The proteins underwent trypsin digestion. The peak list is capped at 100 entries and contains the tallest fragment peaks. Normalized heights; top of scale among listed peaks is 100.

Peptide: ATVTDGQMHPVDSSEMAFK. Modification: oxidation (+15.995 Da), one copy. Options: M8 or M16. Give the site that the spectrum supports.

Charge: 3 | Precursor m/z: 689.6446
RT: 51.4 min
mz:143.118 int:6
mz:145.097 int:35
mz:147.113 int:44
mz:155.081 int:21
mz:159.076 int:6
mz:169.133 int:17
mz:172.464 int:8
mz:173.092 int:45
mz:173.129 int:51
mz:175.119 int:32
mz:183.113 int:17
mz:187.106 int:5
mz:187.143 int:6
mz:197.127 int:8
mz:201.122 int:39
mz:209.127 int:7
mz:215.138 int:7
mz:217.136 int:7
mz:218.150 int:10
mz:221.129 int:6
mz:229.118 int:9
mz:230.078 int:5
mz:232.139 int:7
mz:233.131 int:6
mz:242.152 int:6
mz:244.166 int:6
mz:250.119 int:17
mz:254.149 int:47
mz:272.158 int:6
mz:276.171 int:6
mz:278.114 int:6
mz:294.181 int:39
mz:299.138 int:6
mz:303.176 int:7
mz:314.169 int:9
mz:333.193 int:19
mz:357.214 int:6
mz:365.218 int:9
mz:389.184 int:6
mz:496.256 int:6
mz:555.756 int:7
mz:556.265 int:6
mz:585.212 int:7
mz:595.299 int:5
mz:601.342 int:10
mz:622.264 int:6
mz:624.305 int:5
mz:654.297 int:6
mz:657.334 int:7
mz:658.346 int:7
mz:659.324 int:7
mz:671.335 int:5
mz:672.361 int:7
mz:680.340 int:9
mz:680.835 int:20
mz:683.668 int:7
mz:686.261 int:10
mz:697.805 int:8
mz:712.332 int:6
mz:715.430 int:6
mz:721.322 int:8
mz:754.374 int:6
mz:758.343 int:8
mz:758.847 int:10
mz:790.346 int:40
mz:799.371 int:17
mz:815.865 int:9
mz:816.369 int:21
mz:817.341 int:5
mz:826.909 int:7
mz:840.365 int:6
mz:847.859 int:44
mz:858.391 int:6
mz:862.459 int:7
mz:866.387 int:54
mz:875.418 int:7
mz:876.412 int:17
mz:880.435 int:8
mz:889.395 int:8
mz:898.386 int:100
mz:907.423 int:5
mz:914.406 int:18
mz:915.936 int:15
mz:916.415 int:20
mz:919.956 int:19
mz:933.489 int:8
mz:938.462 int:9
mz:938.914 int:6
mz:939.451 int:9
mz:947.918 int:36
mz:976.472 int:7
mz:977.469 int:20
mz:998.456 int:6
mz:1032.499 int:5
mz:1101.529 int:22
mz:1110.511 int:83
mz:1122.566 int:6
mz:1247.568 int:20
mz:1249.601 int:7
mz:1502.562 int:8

The modification resides on M8; written in full, ATVTDGQM(ox)HPVDSSEMAFK. Modification at M8 explains y7 at 799.371, y10 at 1110.511 and y11 at 1247.568; modification at M16 does not.

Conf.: high
Fragment matches: 898.386 = y16^2+, 1110.511 = y10, 866.387 = y16-CH4SO^2+, 173.129 = internal TV-CO, 254.149 = b3-H2O, 173.092 = b2, 147.113 = y1, 847.859 = y15^2+, 790.346 = y14^2+, 294.181 = y2, 201.122 = internal TV, 947.918 = y17^2+, 145.097 = a2, 155.081 = b2-H2O, 1247.568 = y11, 169.133 = internal PV-CO, 799.371 = y7, 183.113 = y3^2+, 758.847 = y14-CH4SO^2+ isotope, 365.218 = y3, 815.865 = y15-CH4SO^2+, 197.127 = internal PV, 758.343 = y14-CH4SO^2+, 697.805 = y12^2+, 555.756 = y10^2+, 938.914 = y17-H2O^2+, 496.256 = y4, 272.158 = b3, 276.171 = y2-H2O, 712.332 = y6, 244.166 = a3